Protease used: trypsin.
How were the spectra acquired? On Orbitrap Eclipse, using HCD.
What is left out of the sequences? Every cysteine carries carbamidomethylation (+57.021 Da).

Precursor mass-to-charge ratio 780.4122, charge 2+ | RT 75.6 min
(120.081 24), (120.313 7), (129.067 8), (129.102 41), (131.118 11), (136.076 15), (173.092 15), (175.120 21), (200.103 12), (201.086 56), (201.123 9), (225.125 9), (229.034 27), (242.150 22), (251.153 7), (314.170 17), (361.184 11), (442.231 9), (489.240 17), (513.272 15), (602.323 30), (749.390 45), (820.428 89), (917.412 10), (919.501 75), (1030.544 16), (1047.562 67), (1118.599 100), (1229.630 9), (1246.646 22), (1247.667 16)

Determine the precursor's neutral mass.
Taking the proton mass 1.00728 off the m/z and then multiplying by 2 gives 1558.810 Da.

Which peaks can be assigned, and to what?
y1: 175.120
y3: 361.184
y4: 489.240
y5: 602.323
y6: 749.390
y7: 820.428
y8: 919.501
y9: 1047.562
y10: 1118.599
y11: 1246.646
b2: 201.086
b3: 314.170
b4: 442.231
b5: 513.272
y9-17: 1030.544
y11-17: 1229.630
a2: 173.092
int(QA): 200.103
int(LQ): 242.150
immonium F: 120.081

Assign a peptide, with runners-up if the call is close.
AELQAQVAFLQGER
How sure: almost certain
Other candidates: n/a

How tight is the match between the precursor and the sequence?
Against the calculated m/z of 780.4125, the error is -0.3 ppm.

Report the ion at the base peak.
At m/z 1118.599 the ion is y10, which denotes the last 10 residues (AQVAFLQGER), charge 1+.

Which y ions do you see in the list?
y1, y3, y4, y5, y6, y7, y8, y9, y10 and y11.

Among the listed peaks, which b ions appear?
b2, b3, b4 and b5.